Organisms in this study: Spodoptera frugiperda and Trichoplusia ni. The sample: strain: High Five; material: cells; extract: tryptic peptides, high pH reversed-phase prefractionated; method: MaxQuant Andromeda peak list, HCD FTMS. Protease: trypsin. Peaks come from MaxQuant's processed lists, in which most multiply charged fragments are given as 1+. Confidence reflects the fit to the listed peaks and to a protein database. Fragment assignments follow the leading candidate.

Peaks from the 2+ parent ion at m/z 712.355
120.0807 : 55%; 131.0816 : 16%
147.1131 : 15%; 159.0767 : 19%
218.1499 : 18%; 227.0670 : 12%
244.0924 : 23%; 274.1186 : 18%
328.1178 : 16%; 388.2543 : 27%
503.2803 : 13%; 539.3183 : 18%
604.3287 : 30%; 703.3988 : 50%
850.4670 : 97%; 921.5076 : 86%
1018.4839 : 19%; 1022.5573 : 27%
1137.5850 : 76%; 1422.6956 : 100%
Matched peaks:
m/z 147.1131: y1 +K
m/z 218.1499: y2 +A
m/z 388.2543: y4 +GL
m/z 503.2803: y5 +N(deam)
m/z 604.3287: y6 +T
m/z 703.3988: y7 +V
m/z 850.4670: y8 +F
m/z 921.5076: y9 +A
m/z 1022.5573: y10 +T
m/z 1137.5850: y11 +D
m/z 159.0767: b2 +SA
m/z 131.0816: a2
m/z 244.0924: internal QD
m/z 120.0807: Imm-F
Putative peptide: SAQDTAFVTN(deam)GLAK
Assignment confidence: 99%
Elemental formula: C61H98N16O23
Share of listed intensity explained: 75%
Cleavages seen: 11 of 13
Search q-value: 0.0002
Neutral mass: 1422.695 Da
Order not shown by the fragments: S1-A2, G11-L12